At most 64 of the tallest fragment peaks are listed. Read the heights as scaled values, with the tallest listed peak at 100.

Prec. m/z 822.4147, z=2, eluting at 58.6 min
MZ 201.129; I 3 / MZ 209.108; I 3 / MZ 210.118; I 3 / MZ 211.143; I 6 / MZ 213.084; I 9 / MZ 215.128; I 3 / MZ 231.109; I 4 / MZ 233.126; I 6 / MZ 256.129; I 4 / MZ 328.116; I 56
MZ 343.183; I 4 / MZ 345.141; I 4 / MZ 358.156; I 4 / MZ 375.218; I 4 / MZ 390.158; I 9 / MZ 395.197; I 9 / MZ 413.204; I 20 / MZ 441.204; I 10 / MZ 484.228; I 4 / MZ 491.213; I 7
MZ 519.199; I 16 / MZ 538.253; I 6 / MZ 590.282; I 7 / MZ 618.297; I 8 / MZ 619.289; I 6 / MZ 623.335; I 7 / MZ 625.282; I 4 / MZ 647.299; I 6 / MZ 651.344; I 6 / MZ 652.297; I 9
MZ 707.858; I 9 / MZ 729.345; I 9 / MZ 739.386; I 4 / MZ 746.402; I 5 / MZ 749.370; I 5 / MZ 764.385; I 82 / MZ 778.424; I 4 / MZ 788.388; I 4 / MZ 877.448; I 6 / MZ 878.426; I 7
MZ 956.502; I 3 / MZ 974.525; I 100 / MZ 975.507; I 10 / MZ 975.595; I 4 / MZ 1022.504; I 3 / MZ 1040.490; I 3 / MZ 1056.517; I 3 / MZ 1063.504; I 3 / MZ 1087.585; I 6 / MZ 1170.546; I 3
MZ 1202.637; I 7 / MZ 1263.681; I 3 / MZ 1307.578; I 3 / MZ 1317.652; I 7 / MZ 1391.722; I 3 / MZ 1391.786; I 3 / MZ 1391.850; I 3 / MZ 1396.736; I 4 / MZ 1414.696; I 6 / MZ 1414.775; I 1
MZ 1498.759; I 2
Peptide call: GTAPDDLPIPYEEVK, almost certain, 99%
PTMs: none
Formula: C74H114N16O26
Intensity explained: 47%
Backbone bonds with an ion: 7 of 14
Order not shown by the fragments: G1-A3, P8-I9, P10-E12, E13-K15
Fragment annotation: [(211.143, "LP internal"), (213.084, "PD internal"), (375.218, "y3"), (538.253, "PDDLP internal"), (652.297, "b7-H2O"), (707.858, "y12 2+"), (729.345, "PIPYEE internal"), (764.385, "y6"), (956.502, "y8-H2O"), (974.525, "y8"), (1087.585, "y9"), (1202.637, "y10"), (1317.652, "y11"), (1414.696, "y12")]

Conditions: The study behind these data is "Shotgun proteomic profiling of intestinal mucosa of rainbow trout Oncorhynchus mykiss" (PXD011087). The sample originates from Oncorhynchus mykiss. The protein sample was treated with trypsin for digestion. The peptides were measured on TripleTOF 5600.